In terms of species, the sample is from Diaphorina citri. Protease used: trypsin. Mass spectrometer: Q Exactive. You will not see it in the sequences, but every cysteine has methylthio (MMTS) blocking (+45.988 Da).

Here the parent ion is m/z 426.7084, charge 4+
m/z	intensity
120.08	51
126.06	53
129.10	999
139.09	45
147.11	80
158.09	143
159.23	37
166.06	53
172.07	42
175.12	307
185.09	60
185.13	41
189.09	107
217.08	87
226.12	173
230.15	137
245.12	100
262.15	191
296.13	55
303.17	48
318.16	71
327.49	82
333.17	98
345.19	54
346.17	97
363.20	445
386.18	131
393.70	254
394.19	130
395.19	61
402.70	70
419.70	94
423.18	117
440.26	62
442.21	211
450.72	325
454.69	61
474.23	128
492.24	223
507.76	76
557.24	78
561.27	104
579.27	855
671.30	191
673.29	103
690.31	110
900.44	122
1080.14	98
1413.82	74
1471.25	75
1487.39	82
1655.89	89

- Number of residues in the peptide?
  Peptide length = 15 residues.

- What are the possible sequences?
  {"TKFTHGNNPQSETSR": 0.98}

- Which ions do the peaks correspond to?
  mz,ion
120.08,imm. F
158.09,y1-NH3
172.07,int(GN)
175.12,y1
189.09,int(TS)
217.08,int(SE)
226.12,int(PQ)
230.15,b2
245.12,y2-NH3
262.15,y2
333.17,b9 3+
345.19,y3-H2O
363.20,y3
386.18,int(FTH)
393.70,b7 2+
394.19,y7-NH3 2+
402.70,y7 2+
423.18,int(HGNN)
442.21,b8-NH3 2+
450.72,b8 2+
474.23,y4-H2O
492.24,y4
561.27,y5-H2O
579.27,y5
690.31,y6-NH3
900.44,b8

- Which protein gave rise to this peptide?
  LOW QUALITY PROTEIN: apolipophorins-like (LOC103505251, A0A3Q0IJI9), residues 873 to 887.

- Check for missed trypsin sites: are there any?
  The peptide has 1, after K2.

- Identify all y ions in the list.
  y1, y2, y3, y4, y5 and y7.